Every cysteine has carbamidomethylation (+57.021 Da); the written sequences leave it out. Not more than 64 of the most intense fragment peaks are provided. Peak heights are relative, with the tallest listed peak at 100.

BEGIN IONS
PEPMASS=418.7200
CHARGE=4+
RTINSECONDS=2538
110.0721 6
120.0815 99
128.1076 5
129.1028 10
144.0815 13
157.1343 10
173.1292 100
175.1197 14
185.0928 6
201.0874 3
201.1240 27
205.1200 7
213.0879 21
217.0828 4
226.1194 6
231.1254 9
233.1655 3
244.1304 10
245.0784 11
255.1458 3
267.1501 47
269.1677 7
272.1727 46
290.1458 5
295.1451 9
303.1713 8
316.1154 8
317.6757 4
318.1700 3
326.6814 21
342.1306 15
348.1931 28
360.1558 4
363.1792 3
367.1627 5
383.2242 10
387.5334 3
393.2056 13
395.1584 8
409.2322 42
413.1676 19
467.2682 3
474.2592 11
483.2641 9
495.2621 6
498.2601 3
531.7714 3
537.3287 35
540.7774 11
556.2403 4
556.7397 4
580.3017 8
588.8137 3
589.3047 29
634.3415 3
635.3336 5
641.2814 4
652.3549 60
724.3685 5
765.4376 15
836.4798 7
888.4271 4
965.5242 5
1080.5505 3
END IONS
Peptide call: SLFFPDEAIN(deam)KHPR
How sure: 0.99
Elemental formula: C77H114N20O22
Share of listed intensity explained: 87%
Cleavages seen: 12 of 13
Taxon: Homo sapiens
Order taken from the database: S1-L2
Interpreted peaks: 175.1197 [y1], 272.1727 [y2], 409.2322 [y3], 205.1200 [y3 2+], 537.3287 [y4], 269.1677 [y4 2+], 652.3549 [y5], 326.6814 [y5 2+], 765.4376 [y6], 383.2242 [y6 2+], 836.4798 [y7], 965.5242 [y8], 483.2641 [y8 2+], 1080.5505 [y9], 540.7774 [y9 2+], 589.3047 [y10 2+], 393.2056 [y10 3+], 201.1240 [b2], 348.1931 [b3], 495.2621 [b4], 255.1458 [y2-NH3], 635.3336 [y5-NH3], 318.1700 [y5-NH3 2+], 474.2592 [y8-H2O 2+], 531.7714 [y9-H2O 2+], 580.3017 [y10-H2O 2+], 173.1292 [a2], 467.2682 [a4], 185.0928 [int PD-CO], 201.0874 [int EA], 213.0879 [int PD], 217.0828 [int DE-CO], 244.1304 [int N(deam)K], 245.0784 [int DE], 267.1501 [int FF-CO], 295.1451 [int FF], 316.1154 [int DEA], 342.1306 [int PDE], 360.1558 [int FPD], 413.1676 [int PDEA], 641.2814 [int PDEAIN(deam)], 110.0721 [imm H], 120.0815 [imm F]

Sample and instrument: Taxon: Homo sapiens. The peptides result from digestion with trypsin. Fragmentation was done with HCD.